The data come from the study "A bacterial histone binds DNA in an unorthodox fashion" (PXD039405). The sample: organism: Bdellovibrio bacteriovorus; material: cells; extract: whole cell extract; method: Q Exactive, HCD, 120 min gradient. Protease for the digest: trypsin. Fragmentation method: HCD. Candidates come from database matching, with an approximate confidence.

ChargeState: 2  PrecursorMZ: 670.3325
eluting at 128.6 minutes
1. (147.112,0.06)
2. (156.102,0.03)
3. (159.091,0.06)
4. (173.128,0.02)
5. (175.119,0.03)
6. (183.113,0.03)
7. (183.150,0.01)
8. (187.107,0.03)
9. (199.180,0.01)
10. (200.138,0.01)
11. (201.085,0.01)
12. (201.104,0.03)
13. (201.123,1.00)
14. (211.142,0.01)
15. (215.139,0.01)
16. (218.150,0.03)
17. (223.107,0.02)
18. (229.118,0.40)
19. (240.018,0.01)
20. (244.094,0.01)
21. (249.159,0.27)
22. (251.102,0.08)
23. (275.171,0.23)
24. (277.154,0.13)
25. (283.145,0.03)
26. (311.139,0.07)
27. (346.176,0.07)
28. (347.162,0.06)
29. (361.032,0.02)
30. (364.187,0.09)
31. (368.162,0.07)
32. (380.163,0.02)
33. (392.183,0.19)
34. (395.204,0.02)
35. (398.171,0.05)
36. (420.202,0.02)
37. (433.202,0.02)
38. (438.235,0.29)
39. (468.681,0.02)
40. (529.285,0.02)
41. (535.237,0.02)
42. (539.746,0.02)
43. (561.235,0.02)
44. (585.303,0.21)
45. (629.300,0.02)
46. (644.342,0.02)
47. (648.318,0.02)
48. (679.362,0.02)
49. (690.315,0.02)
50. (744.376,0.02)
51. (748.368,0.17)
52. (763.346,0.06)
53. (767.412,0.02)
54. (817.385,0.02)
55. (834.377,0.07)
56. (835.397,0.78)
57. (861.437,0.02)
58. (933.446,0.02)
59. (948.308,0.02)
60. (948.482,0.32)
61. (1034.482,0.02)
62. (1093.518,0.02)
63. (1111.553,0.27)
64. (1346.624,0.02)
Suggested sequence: DIYLSYFYGAK
Probability correct: 99%
PTMs: none | Theoretical neutral mass: 1338.6496 Da | Precursor error: +0.6 ppm | Matched intensity: 83% | Backbone bonds with an ion: 9 of 10 | Taxon: Bdellovibrio bacteriovorus | Residues whose order the peaks leave open: D1-I2
Peak labels:
147.11 y1+
200.14 y2-H2O+
201.12 a2+
218.15 y2+
223.11 internal SY-CO
229.12 b2+
249.16 internal IY-CO
251.10 internal SY
275.17 y3+
277.15 internal IY
283.15 internal YF-CO
311.14 internal YF
364.19 a3+
368.16 internal FYG
380.16 internal SYF-H2O
392.18 b3+
398.17 internal SYF
438.24 y4+
561.24 internal SYFY
585.30 y5+
748.37 y6+
817.39 y7-H2O+
835.40 y7+
948.48 y8+
1111.55 y9+